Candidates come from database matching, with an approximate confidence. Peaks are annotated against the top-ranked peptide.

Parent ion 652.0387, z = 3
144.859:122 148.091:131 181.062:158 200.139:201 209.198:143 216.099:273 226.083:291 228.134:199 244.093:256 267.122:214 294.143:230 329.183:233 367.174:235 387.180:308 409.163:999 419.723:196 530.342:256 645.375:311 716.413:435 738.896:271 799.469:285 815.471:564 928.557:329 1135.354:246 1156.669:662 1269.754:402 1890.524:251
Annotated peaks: 200.139 internal NI-CO | 216.099 a2 | 226.083 b2-H2O | 228.134 internal NI | 244.093 b2 | 329.183 a3 | 530.342 y4 | 645.375 y5 | 716.413 y6 | 799.469 y14 2+ | 815.471 y7 | 928.557 y8 | 1156.669 y10 | 1269.754 y11
Peptide call: ENITNIIDLLVADLNKR
How sure: very strong
Mods: none
Formula: C85H148N24O28
Monoisotopic mass: 1953.0895 Da
Error: +2.4 ppm
Matched intensity: 57%
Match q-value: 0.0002
Organism: Anaerostipes caccae

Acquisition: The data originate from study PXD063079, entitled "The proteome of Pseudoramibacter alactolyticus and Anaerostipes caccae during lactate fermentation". The study covers Anaerostipes caccae and Pseudoramibacter alactolyticus. The sample: material: cells; time: mid-exponential phase. The digesting enzyme was trypsin. Note that the data were acquired on Q Exactive with HCD fragmentation.